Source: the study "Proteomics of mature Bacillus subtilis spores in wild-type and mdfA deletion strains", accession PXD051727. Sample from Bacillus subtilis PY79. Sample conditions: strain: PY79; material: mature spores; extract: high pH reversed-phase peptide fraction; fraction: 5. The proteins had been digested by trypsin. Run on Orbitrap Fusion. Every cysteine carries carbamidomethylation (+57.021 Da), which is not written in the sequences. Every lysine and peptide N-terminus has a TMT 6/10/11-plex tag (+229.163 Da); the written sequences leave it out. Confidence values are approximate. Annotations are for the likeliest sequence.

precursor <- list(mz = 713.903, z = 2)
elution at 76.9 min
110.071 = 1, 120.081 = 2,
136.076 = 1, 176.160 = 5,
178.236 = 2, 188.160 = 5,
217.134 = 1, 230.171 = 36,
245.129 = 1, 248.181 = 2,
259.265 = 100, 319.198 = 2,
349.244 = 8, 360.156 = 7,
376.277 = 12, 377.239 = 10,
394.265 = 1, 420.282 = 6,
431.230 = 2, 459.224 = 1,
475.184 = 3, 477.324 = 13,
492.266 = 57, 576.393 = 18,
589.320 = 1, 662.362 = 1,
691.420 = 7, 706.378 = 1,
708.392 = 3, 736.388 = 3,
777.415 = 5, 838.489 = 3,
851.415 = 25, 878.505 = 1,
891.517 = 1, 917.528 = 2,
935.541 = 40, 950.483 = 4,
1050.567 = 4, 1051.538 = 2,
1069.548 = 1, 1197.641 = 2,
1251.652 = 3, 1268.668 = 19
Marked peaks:
| m/z | ion |
|---|---|
| 376.277 | y1 |
| 477.324 | y2 |
| 576.393 | y3 |
| 691.420 | y4 |
| 838.489 | y5 |
| 935.541 | y6 |
| 1050.567 | y7 |
| 377.239 | b1 |
| 492.266 | b2 |
| 589.320 | b3 |
| 736.388 | b4 |
| 851.415 | b5 |
| 950.483 | b6 |
| 1051.538 | b7 |
| 917.528 | y6-H2O |
| 349.244 | a1 |
| 708.392 | a4 |
| 217.134 | PF-CO internal |
| 245.129 | PF internal |
| 360.156 | DPF internal |
| 459.224 | PFDV internal |
| 475.184 | DPFD internal |
| 120.081 | immonium F |
| 230.171 | intact tag |
Best candidate: FDPFDVTK
How sure: firm, 99%
Other possibilities: none
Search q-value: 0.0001 | Organism: Bacillus subtilis